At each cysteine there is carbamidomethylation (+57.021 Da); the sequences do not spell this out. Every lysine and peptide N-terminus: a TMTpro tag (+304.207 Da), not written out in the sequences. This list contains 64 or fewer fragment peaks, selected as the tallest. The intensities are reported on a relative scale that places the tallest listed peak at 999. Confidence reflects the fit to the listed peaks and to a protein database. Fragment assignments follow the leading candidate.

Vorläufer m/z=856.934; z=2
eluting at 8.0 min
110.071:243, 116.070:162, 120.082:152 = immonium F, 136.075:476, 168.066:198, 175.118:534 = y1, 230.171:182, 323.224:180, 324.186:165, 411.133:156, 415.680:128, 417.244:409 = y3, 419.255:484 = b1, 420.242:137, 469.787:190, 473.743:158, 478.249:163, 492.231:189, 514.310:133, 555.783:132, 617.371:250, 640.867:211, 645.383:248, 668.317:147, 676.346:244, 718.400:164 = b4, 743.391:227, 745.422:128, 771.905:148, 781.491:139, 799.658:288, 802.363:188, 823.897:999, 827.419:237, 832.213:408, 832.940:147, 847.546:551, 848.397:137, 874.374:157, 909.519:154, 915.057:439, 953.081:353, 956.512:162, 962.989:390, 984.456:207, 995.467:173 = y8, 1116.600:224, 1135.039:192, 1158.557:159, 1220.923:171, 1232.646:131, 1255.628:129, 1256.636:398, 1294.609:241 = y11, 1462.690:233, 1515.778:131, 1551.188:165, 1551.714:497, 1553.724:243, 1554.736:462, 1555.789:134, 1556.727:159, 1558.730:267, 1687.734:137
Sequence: NVEAMNFADIER
Probability correct: 90%
Bonds covered: 4 of 11
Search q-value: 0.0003
Order taken from the database: V2-A4, M5-D9, I10-E11

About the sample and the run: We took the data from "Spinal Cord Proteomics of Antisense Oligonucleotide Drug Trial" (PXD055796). The sample is from Homo sapiens. Digestion was done with trypsin. These are HCD spectra acquired on Orbitrap Astral.